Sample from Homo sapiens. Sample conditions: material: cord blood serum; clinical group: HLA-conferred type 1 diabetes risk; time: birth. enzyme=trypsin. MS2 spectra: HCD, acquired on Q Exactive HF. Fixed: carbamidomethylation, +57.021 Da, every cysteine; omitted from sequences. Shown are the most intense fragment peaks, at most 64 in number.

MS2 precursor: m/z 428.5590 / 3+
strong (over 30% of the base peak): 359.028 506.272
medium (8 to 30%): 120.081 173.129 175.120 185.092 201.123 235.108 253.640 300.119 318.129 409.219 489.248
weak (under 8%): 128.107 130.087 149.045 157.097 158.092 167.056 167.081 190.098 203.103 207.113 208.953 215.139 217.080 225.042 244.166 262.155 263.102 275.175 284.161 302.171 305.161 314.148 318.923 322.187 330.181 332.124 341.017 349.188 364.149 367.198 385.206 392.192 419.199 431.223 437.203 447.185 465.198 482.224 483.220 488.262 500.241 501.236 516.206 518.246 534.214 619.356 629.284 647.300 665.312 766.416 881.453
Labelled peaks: y1 +R 175.120, y2 +F 322.187, y3 +S 409.219, y4 +P 506.272, y4^2 253.640, y5 +I 619.356, y7 +DF 881.453, b2 +SI 201.123, b3 +T 302.171, b5 +TD 518.246, b6 +F 665.312, y1-NH3 158.092, y2-NH3 305.161, y3-NH3 392.192, y4-H2O 488.262, y4-NH3 489.248, b3-H2O 284.161, b4-H2O 385.206, b6-H2O 647.300, a2 173.129, PS-CO internal 157.097, PS-H2O internal 167.081, PS internal 185.092, TT internal 203.103, SF-CO internal 207.113, IT internal 215.139, TD internal 217.080, SF internal 235.108, DF internal 263.102, TTD-H2O internal 300.119, TTD internal 318.129, TDF internal 364.149, TTDF internal 465.198, immonium F 120.081
Possible identities:
  SITTDFIPSFR - almost certain, 99%
Modifications: none | Elemental formula: C59H90N14O18 | Theoretical neutral mass: 1282.6558 Da | Bond coverage: 9 of 10 | Taxon: Homo sapiens | Termini: one end was not made by the enzyme | Stretches of unproven order: S1-I2